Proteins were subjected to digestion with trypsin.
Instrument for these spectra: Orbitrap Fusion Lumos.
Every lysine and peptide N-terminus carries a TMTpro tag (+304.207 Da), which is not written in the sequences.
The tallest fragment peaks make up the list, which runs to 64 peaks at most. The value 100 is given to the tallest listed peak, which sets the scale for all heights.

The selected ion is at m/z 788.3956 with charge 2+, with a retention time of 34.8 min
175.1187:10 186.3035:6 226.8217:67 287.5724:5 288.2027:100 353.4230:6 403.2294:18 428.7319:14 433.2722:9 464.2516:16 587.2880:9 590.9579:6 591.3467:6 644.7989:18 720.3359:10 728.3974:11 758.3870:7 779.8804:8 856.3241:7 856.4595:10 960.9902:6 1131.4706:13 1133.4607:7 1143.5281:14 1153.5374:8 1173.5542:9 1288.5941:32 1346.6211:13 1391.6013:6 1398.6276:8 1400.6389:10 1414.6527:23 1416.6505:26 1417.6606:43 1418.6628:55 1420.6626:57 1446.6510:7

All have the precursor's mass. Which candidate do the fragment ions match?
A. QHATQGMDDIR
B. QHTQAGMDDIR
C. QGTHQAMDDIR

Choice C (QGTHQAMDDIR). Matching the b and y ions to the spectrum gives 10 for A, 10 for B and 15 for C.

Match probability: 0.99
Peak assignments:
mz,ion
175.1187,y_1+
288.2027,y_2+
403.2294,y_3+
428.7319,b_5++
433.2722,b_1+
464.2516,b_6++
587.2880,b_8++
591.3467,b_3+
644.7989,b_9++
720.3359,y_6+
728.3974,b_4+
779.8804,prec-NH3++
856.4595,b_5+
1143.5281,y_10+
1173.5542,b_8+
1288.5941,b_9+